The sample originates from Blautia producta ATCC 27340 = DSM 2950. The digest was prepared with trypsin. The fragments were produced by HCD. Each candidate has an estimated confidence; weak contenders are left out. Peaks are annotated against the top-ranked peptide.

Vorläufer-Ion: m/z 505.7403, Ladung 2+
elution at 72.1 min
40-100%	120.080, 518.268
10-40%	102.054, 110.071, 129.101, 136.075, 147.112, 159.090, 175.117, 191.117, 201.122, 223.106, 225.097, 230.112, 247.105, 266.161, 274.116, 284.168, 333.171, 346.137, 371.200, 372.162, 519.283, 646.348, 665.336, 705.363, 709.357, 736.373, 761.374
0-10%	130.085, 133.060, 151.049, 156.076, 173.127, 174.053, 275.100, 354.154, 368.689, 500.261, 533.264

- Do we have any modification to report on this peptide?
  Affirmative: cyclisation to pyroglutamate on the N-terminus.

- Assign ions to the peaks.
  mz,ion
110.071,imm H
120.080,imm F
129.101,y(1)-H2O
130.085,y(1)-NH3
136.075,imm Y
147.112,y(1)
225.097,internal-SH
247.105,a(2)
266.161,y(2)-H2O
275.100,b(2)
284.168,y(2)
333.171,y(5)++
346.137,b(3)
354.154,internal-FSH-H2O
368.689,y(6)++
371.200,y(3)
372.162,internal-FSH
500.261,y(4)-H2O
518.268,y(4)
665.336,y(5)
736.373,y(6)

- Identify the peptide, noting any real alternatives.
  (pyro)-QYAFFSHK (very strong, 99%)

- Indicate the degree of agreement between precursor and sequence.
  Since the calculated m/z is 505.7402, the error works out to +0.3 ppm.

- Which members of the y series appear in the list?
  y1, y2, y3, y4, y5 and y6.

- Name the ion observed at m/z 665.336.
  That's y(5) at m/z 665.336, in other words the last 5 residues (FFSHK), charge 1+.

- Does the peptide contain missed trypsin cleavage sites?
  It has none.